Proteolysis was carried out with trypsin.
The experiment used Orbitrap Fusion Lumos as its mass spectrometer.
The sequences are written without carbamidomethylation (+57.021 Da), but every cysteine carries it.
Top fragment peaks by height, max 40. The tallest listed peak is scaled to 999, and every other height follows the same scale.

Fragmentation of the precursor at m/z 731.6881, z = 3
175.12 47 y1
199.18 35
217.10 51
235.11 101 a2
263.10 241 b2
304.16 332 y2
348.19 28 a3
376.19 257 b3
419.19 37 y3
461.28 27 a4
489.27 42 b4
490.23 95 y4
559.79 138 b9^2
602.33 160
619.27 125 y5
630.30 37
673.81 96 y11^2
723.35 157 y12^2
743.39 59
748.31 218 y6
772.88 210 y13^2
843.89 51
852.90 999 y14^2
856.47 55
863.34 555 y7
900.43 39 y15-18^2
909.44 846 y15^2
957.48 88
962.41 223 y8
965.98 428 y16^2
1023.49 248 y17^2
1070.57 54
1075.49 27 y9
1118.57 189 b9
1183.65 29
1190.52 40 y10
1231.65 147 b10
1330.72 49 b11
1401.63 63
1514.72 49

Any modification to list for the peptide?
No.

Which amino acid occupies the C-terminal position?
Arginine, written R.

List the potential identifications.
1. FDILCVVRDLVDEEADER: 0.99

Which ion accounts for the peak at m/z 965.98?
The ion y16^2 gives the peak at m/z 965.98; it corresponds to the last 16 residues (ILCVVRDLVDEEADER), charge 2+.

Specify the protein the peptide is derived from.
DNA replication licensing factor MCM2 (MCM2, P29469), residues 677 to 694.

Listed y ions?
y1, y2, y3, y4, y5, y6, y7, y8, y9, y10, y11, y12, y13, y14, y15, y16 and y17.